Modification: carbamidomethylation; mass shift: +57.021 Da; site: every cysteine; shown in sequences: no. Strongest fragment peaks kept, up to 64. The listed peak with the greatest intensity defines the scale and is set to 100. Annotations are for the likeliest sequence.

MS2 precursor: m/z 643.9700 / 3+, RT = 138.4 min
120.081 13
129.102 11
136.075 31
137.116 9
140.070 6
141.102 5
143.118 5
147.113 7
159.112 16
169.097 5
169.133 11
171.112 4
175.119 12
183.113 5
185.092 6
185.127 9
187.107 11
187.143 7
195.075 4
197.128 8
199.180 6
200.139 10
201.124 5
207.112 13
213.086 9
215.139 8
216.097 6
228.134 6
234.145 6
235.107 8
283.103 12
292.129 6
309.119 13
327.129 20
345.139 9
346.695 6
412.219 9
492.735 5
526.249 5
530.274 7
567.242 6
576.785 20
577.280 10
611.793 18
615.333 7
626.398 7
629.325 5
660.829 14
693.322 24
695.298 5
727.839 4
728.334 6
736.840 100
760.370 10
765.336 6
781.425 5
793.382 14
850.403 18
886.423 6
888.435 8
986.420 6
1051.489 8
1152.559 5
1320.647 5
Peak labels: 736.840 is y12++, 136.075 is imm(Y), 693.322 is y11++, 327.129 is b3-H2O, 611.793 is y10++, 850.403 is y14++, 793.382 is y13++, 120.081 is imm(F), 175.119 is y1, 200.139 is internal-NI-CO, 345.139 is b3, 213.086 is b2-H2O, 228.134 is internal-NI, 216.097 is internal-TN, 728.334 is y12-NH3++, 346.695 is y5++, 183.113 is internal-IS-H2O, 201.124 is internal-IS, 727.839 is y12-H2O++
Proposed peptide: ETNISYSQEADDRVFR - fairly confident
Mods: none
Elemental formula: C81H124N24O31
Calculated mass: 1928.8864 Da
Error: +0.9 ppm
Bond coverage: 7 of 15
Measured neutral mass: 1928.888 Da
Order not shown by the fragments: E1-T2, S7-D11, D12-F15

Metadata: The sample derives from Homo sapiens. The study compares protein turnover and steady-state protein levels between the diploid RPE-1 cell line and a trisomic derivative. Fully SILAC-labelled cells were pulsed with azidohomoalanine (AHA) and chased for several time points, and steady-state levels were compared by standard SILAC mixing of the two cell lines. Sample details: material: cells. Digestion was done with trypsin. Ions fragmented via HCD.